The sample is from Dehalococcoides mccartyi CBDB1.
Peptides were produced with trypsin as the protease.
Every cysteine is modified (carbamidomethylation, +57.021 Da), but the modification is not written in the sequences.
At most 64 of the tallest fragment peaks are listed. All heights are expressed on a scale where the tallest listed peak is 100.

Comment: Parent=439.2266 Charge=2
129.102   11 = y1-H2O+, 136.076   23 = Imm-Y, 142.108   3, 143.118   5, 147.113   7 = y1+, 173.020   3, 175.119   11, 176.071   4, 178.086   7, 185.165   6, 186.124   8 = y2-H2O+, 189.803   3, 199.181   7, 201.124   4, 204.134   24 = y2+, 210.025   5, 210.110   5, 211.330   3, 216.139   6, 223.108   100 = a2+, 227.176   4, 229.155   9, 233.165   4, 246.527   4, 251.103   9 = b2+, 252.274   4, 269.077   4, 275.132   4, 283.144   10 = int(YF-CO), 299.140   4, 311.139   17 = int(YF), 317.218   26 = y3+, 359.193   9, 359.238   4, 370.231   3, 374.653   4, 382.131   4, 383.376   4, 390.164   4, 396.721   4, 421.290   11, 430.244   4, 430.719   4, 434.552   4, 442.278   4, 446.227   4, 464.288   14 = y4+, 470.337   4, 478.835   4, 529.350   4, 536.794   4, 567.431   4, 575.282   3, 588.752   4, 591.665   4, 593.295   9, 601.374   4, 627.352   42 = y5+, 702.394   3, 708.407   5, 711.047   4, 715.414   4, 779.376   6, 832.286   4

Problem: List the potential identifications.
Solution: SYYFIGK
Confidence in the match: high, 95%
Runners-up: none close
Probably co-isolated: VWFSPDK (2+), giving y3+ at 359.193, y4+ at 446.227, y5+ at 593.295, y6+ at 779.376